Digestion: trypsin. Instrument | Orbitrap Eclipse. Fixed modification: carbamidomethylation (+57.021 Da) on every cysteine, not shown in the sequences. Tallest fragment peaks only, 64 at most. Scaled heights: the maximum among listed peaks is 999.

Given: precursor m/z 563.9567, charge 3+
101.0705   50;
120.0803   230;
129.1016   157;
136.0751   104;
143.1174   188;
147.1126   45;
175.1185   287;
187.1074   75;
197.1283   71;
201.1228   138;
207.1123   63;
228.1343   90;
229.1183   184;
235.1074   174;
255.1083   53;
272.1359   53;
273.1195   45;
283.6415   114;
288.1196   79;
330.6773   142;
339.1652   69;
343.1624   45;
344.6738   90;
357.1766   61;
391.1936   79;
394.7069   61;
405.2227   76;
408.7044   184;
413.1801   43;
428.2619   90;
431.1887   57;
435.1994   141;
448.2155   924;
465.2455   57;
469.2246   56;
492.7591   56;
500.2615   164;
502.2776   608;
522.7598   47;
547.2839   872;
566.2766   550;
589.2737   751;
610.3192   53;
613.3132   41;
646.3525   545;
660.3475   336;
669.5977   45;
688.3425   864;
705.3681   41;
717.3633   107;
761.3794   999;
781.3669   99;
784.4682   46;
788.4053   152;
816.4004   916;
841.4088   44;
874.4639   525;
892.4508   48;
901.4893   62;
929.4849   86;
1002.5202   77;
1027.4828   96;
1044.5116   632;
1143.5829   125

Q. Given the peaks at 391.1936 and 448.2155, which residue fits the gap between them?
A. Taking the difference yields 57.0219, in agreement with glycine (G), residue mass 57.0215.

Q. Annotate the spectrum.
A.
175.1185,y1
391.1936,y3
448.2155,y4
547.2839,y5
646.3525,y6
761.3794,y7
874.4639,y8
1002.5202,y9
272.1359,b2
435.1994,b3
589.2737,b5
688.3425,b6
344.6738,b6^2
816.4004,b7
408.7044,b7^2
929.4849,b8
465.2455,b8^2
1044.5116,b9
522.7598,b9^2
1143.5829,b10
273.1195,y2-17
431.1887,y4-17
492.7591,y9-18^2
255.1083,b2-17
1027.4828,b9-17
613.3132,b11-17^2
660.3475,a6
788.4053,a7
901.4893,a8
201.1228,internal-ID-28
228.1343,internal-VQ
229.1183,internal-ID
357.1766,internal-QID
610.3192,internal-PGVQID
101.0705,imm Q
136.0751,imm Y

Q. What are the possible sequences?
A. DRYPGVQIDVVGTDR
Assignment confidence: near certain

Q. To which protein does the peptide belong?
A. Photosynthetic NDH subunit of subcomplex B 1 (KIW84_076945, A0A9D4VZ51, Pisum sativum), residues 150 to 164.

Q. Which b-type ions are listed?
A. b2, b3, b5, b6, b7, b8, b9 and b10.

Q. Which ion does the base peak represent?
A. mz=761.3794; ion=y7; description=the last 7 residues (DVVGTDR), charge 1+